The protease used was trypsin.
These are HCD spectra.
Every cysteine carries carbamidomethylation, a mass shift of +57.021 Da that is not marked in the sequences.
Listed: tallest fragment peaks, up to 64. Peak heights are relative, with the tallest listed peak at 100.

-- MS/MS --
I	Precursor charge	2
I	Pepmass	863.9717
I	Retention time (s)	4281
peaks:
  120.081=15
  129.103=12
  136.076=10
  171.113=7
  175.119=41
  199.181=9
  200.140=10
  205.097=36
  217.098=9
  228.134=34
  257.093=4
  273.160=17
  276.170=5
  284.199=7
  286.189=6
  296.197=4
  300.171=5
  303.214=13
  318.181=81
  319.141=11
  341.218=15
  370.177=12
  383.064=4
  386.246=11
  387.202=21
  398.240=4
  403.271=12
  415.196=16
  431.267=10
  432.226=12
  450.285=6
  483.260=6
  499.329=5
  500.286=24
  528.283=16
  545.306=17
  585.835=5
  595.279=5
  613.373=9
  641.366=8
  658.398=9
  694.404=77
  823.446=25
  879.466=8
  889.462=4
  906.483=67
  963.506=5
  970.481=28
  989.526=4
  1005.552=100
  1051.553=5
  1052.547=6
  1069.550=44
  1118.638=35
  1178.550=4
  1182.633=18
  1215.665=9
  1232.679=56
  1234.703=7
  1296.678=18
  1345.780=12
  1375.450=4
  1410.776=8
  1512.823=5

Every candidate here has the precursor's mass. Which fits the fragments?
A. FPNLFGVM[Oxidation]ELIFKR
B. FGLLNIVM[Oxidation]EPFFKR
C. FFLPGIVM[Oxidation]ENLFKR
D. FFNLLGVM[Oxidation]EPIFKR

B, that is, FGLLNIVM[Oxidation]EPFFKR. The counts of b and y ions that match are 3 for A, 14 for B, 4 for C and 3 for D.

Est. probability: 0.99
Peak annotations: imm(F) (120.081), int. GL (171.113), y1+ (175.119), int. LN-CO (200.140), b2+ (205.097), int. LN (228.134), int. FK (276.170), int. GLL (284.199), y2-NH3+ (286.189), b3-H2O+ (300.171), y2+ (303.214), b3+ (318.181), int. LLN (341.218), int. GLLN (398.240), a4+ (403.271), b4+ (431.267), y3+ (450.285), b5-NH3+ (528.283), b5+ (545.306), b6-NH3+ (641.366), b6+ (658.398), y5+ (694.404), y6+ (823.446), y7-CH4SO+ (906.483), y7+ (970.481), y8-CH4SO+ (1005.552), y8+ (1069.550), y9-CH4SO+ (1118.638), y9+ (1182.633), y10-CH4SO+ (1232.679), y10+ (1296.678)